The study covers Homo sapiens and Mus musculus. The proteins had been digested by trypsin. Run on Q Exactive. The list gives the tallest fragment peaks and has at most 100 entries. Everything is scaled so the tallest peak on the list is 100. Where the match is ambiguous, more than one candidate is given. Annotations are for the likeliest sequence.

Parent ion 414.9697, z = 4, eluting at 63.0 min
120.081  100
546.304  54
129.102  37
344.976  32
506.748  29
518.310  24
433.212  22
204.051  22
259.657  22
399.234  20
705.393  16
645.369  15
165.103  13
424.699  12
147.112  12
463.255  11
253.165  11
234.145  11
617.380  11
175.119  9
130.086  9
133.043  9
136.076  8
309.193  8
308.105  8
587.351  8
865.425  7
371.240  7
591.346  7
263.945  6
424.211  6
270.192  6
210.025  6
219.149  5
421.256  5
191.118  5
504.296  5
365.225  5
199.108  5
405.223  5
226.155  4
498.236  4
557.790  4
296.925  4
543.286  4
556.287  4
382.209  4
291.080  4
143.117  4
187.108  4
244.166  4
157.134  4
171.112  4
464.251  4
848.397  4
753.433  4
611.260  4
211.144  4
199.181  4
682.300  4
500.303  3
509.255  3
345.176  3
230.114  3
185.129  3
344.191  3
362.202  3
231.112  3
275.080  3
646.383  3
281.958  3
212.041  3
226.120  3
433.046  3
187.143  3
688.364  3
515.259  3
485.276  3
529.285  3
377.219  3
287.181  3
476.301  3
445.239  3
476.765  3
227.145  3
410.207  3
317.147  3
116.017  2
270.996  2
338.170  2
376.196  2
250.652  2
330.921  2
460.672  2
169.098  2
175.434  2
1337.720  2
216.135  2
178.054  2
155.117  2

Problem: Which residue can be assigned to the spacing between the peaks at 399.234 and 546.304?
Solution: The gap amounts to 147.070; the matching residue is phenylalanine (F) at residue mass 147.068.

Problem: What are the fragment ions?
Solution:
| m/z | ion |
|---|---|
| 120.081 | imm. F |
| 546.304 | b4+ |
| 129.102 | y1-H2O+ |
| 506.748 | y8++ |
| 518.310 | a4+ |
| 433.212 | y7++ |
| 399.234 | b3+ |
| 705.393 | y6+ |
| 645.369 | b5+ |
| 424.699 | y7-NH3++ |
| 147.112 | y1+ |
| 463.255 | y4+ |
| 253.165 | b2-NH3+ |
| 234.145 | y2+ |
| 617.380 | a5+ |
| 130.086 | y1-NH3+ |
| 133.043 | imm. C(cam) |
| 308.105 | internal-FC[Carbamidomethyl] |
| 865.425 | y7+ |
| 371.240 | a3+ |
| 591.346 | y5+ |
| 424.211 | y7-H2O++ |
| 270.192 | b2+ |
| 191.118 | b3-H2O++ |
| 498.236 | y8-NH3++ |
| 556.287 | y9++ |
| 382.209 | b3-NH3+ |
| 848.397 | y7-NH3+ |
| 345.176 | y3-NH3+ |
| 230.114 | internal-TQ |
| 344.191 | y3-H2O+ |
| 362.202 | y3+ |
| 275.080 | internal-C[Carbamidomethyl]N |
| 688.364 | y6-NH3+ |
| 515.259 | y12+++ |
| 529.285 | b4-NH3+ |
| 445.239 | y4-H2O+ |
| 317.147 | internal-TQS |
| 338.170 | y8+++ |
| 216.135 | y2-H2O+ |

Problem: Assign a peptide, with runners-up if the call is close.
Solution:
* LREFVFC[Carbamidomethyl]NKTQSK [high]